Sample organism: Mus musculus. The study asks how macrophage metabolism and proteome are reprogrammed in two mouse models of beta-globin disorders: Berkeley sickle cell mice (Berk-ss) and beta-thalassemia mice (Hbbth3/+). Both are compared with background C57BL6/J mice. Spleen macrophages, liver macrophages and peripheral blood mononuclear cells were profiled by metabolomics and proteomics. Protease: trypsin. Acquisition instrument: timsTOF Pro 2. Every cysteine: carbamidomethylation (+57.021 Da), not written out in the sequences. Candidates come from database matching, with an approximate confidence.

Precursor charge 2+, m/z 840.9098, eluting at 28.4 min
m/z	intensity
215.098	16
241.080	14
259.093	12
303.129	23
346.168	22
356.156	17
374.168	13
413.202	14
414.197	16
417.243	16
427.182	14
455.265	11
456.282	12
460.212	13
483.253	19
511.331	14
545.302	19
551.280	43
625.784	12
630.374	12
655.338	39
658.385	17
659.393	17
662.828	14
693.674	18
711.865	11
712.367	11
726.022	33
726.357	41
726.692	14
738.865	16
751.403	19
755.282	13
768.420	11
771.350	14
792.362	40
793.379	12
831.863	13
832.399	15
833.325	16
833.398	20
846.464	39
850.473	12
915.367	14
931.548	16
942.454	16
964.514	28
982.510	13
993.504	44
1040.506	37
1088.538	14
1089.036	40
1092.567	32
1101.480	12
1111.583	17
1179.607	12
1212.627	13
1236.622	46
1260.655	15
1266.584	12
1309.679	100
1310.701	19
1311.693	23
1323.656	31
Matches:
1. EEVSGSVM[Oxidation]STLQELR, confident
Modified residues: oxidation on M8; Molecular formula: C68H117N19O28S; Monoisotopic mass: 1679.8036 Da; Precursor mass error: +0.9 ppm; Backbone bonds with an ion: 10 of 14; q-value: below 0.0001; Organism: Mus musculus; Observed mass: 1679.805 Da
Fragment ions:
| m/z | ion |
|---|---|
| 417.243 | y3 |
| 545.302 | y4 |
| 658.385 | y5 |
| 846.464 | y7 |
| 993.504 | y8 |
| 1092.567 | y9 |
| 1179.607 | y10 |
| 1236.622 | y11 |
| 1323.656 | y12 |
| 711.865 | y13++ |
| 259.093 | b2 |
| 241.080 | b2-H2O |
| 427.182 | b4-H2O |
| 771.350 | b8-CH4SO |
| 832.399 | precursor-NH3++ |
| 712.367 | y13++ M+1 |